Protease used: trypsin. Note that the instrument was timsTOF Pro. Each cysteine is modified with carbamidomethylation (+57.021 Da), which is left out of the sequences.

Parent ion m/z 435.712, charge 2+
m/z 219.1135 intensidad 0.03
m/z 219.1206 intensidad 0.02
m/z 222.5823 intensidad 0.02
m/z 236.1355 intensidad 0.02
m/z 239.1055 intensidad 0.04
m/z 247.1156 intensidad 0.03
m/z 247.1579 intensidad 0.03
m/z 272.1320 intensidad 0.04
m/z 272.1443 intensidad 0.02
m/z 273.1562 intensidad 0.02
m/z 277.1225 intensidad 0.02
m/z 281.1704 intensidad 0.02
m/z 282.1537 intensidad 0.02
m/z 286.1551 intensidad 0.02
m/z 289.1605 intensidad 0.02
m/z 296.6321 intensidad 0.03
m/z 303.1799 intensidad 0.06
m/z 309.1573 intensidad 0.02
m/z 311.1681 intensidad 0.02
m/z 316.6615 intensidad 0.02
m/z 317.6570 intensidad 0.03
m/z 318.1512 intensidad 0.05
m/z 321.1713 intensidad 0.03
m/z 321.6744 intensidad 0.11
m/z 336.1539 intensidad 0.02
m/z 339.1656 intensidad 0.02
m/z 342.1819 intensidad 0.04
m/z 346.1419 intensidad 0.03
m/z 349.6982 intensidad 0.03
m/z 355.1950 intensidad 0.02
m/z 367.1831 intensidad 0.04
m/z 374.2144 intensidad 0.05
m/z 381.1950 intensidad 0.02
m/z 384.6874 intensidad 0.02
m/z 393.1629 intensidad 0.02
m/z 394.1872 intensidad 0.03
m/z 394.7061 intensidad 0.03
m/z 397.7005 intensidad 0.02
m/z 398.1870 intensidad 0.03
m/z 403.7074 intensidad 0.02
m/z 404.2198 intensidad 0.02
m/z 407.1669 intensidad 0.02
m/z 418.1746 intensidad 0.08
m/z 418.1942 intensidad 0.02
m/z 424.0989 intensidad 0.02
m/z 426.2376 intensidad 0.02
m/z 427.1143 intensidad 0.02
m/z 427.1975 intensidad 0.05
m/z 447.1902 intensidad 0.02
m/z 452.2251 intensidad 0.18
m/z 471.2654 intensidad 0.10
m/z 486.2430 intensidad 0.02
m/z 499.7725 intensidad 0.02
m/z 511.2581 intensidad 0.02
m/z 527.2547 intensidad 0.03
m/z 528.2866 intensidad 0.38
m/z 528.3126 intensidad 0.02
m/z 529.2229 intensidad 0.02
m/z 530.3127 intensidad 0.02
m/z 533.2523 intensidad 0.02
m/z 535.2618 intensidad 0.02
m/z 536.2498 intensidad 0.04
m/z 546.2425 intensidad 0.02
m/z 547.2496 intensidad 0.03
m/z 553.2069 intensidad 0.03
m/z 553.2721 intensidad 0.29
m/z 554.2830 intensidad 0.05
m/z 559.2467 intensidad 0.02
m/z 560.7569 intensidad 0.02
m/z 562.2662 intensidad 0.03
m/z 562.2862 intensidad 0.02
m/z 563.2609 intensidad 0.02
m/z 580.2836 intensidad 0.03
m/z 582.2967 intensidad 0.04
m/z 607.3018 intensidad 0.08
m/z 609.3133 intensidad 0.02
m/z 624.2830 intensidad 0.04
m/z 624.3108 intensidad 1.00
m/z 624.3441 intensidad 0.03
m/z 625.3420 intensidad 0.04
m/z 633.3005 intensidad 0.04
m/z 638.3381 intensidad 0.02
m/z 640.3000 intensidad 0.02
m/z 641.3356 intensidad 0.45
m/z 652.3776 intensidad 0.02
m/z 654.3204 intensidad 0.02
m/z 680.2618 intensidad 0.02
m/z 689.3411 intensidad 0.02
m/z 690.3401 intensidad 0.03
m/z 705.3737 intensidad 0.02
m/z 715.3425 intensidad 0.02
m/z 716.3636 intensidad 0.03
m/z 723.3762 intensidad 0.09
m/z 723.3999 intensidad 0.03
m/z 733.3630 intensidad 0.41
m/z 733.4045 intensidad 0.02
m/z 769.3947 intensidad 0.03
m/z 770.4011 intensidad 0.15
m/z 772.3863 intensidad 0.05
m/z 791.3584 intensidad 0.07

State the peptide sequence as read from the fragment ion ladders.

Since the precursor at m/z 435.712 has charge 2+, its neutral mass is 869.409 Da.

y series, read from the C-terminus, starting from water plus a proton (19.018):
y2 289.1605: +270.1427 = a gap, perhaps N + R
y3 452.2251: +163.0646 = Y
y4 553.2721: +101.0470 = T
y5 624.3108: +71.0387 = A
y6 723.3762: +99.0654 = V
From the final y ion to the whole peptide (MH+): 147.04 = M(+15.99)

We read the b series from the N-terminus, starting from a proton (1.007):
b2 247.1156: +246.1083 = a gap, perhaps M(+15.99) + V
b3 318.1512: +71.0356 = A

Reading, N- to C-terminus: M[+15.9949]VATY[gap 270.1427] (unresolved stretches are given as masses).

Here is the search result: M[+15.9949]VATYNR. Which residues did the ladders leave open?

270.1427 Da is NR, whose residues add up to 270.144.
Total: 869.407 Da calculated, 869.409 Da from the precursor.

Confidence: very high, 99%
Fragment matches: 624.3108 is y5, 553.2721 is y4, 452.2251 is y3, 723.3762 is y6, 318.1512 is b3, 427.1975 is p-NH3++, 536.2498 is y4-NH3, 272.1320 is y2-NH3, 247.1156 is b2, 219.1135 is a2, 535.2618 is y4-H2O, 355.1950 is b4-CH4SO, 289.1605 is y2, 336.1539 is int. ATY, 705.3737 is y6-H2O